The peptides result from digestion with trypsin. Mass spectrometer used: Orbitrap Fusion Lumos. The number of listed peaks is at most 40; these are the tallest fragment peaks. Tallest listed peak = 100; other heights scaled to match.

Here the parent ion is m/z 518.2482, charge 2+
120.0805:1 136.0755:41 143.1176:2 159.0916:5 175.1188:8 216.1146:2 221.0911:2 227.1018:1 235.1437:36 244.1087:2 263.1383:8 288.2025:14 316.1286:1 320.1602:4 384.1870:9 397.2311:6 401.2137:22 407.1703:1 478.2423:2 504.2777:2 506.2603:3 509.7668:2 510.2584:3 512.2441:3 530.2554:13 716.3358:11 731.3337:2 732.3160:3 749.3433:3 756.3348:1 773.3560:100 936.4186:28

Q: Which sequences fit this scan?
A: VYGWEPER (0.99)

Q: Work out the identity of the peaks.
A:
mz,ion
773.36,y6
136.08,imm(Y)
235.14,a2
936.42,y7
401.21,y3
530.26,y4
716.34,y5
384.19,y3-NH3
175.12,y1
263.14,b2
159.09,imm(W)
320.16,b3
512.24,y4-H2O
244.11,internal-GW
221.09,internal-YG
216.11,internal-GW-CO
227.10,internal-EP
756.33,y6-NH3
316.13,internal-WE
407.17,internal-YGW

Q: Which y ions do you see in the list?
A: y1, y3, y4, y5, y6 and y7.

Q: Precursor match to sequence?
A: -0.3 ppm, based on a calculated m/z of 518.2483.

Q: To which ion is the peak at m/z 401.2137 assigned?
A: The ion y3 gives the peak at m/z 401.2137; it corresponds to the last 3 residues (PER), charge 1+.

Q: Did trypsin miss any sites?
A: Zero.